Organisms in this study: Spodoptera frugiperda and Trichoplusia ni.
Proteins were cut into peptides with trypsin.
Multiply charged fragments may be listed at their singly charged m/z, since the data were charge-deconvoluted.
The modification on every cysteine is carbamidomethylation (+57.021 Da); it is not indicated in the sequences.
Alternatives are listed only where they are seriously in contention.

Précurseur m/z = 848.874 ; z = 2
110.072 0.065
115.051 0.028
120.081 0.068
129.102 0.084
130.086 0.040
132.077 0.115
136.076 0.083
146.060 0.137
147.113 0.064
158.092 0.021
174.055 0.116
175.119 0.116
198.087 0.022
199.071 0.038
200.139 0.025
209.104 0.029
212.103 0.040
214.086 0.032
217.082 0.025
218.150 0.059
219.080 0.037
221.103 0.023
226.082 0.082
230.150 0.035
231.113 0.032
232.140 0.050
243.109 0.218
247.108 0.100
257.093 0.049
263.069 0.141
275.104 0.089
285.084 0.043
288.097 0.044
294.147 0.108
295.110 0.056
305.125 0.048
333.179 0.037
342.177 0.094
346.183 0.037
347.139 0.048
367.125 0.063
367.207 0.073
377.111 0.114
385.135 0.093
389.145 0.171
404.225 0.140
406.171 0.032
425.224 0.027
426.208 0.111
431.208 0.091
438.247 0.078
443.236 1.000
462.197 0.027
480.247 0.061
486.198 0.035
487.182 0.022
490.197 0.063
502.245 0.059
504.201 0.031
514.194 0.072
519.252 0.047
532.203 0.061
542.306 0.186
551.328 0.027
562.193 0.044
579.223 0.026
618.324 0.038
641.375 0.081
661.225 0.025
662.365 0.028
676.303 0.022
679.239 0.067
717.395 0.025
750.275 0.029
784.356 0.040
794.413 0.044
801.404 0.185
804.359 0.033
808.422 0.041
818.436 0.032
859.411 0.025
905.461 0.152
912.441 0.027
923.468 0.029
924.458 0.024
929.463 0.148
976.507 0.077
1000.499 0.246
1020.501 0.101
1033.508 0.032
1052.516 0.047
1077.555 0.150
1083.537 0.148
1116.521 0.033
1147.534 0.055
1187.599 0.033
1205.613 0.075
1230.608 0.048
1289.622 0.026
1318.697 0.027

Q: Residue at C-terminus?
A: That is arginine (R).

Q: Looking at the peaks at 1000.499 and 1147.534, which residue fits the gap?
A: The separation is 147.035, consistent with methionine (M) with oxidation at residue mass 147.035.

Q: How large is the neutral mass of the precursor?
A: The expression (m/z − 1.00728) × 2 evaluates to 1695.733 Da.

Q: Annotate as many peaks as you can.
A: 120.081 Imm-F, 158.092 y1-NH3, 175.119 y1, 232.140 y2, 346.183 y3, 347.139 M(+15.99)AQ internal, 385.135 b4-H2O, 425.224 y4-H2O, 426.208 y4-NH3, 443.236 y4, 532.203 b5-H2O, 542.306 y5, 641.375 y6, 679.239 b6-H2O, 750.275 b7-H2O, 784.356 y14^2, 801.404 y7, 912.441 y8-NH3, 929.463 y8, 1000.499 y9, 1083.537 y10-CH4SO, 1147.534 y10, 1230.608 y11-CH4SO

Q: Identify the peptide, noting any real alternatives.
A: {"EGDTFM(+15.99)AQCVVPNGR": 0.99}

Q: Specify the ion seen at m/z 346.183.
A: At m/z 346.183 the ion is y3, which denotes the last 3 residues (NGR), charge 1+.

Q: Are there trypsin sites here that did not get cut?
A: No missed sites.

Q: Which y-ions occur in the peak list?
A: y1, y2, y3, y4, y5, y6, y7, y8, y9, y10 and y14.

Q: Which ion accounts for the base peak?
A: What appears at m/z 443.236 is y4, namely the last 4 residues (PNGR), charge 1+.